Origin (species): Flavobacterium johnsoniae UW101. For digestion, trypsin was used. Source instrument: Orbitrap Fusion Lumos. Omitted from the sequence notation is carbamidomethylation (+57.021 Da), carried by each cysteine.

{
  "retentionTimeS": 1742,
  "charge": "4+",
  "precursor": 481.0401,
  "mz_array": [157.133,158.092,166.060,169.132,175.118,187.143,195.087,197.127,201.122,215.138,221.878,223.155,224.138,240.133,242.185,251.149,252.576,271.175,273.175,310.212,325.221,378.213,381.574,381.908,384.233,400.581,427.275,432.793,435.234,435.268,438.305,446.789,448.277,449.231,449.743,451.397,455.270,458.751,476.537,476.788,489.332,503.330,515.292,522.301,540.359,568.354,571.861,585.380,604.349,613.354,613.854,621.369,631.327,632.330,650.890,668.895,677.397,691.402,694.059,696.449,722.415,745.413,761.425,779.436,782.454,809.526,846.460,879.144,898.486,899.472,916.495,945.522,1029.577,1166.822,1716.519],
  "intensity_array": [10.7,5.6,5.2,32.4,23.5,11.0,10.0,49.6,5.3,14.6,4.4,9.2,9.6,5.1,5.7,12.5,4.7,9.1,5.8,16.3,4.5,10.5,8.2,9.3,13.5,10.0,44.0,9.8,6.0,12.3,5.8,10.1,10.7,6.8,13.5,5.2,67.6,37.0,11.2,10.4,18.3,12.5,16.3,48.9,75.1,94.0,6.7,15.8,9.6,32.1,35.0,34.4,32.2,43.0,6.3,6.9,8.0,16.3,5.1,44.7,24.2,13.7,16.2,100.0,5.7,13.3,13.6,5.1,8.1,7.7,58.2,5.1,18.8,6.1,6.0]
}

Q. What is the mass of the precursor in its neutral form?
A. The m/z less the proton mass (1.00728), all multiplied by 4, is 1920.131 Da.

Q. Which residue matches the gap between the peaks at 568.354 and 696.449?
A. Gap: 128.095 | Match: lysine (K) | Residue mass: 128.095

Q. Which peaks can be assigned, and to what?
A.
  158.09 y1-NH3
  169.13 int PV-CO
  175.12 y1
  195.09 int HG
  197.13 int PV
  201.12 int TV
  223.16 int IH-CO
  242.19 int LK
  251.15 int IH
  271.18 y2-NH3
  310.21 int PVI
  325.22 int KPV
  381.57 b10 3+
  381.91 b10 3+ iso1
  384.23 b3
  400.58 b11 3+
  427.28 a4
  435.27 y3
  438.31 int LKPV
  446.79 b8 2+
  449.74 y8-H2O 2+
  455.27 b4
  458.75 y8 2+
  476.54 prec-H2O 4+
  476.79 prec-NH3 4+
  503.33 b9 2+
  515.29 y9 2+
  522.30 y4
  540.36 a5
  568.35 b5
  571.86 b10 2+
  613.35 y11 2+
  613.85 y11 2+ iso1
  621.37 y5
  650.89 b12 2+
  677.40 y12 2+
  696.45 b6
  722.42 y6
  761.43 y7-H2O
  779.44 y7
  898.49 y8-H2O
  899.47 y8-NH3
  916.50 y8
  1029.58 y9

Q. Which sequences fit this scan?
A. RINALKPVIHGTVSFIR
ID confidence: 99%

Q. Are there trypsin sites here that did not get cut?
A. Yes; the enzyme missed 1, after R1.

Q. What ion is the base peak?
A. m/z 779.436 is y7: the last 7 residues (GTVSFIR), charge 1+.

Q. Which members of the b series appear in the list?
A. b3, b4, b5, b6, b8, b9, b10, b11 and b12.

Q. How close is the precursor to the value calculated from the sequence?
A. Taking 481.0428 as the calculated m/z, the error equals -5.6 ppm.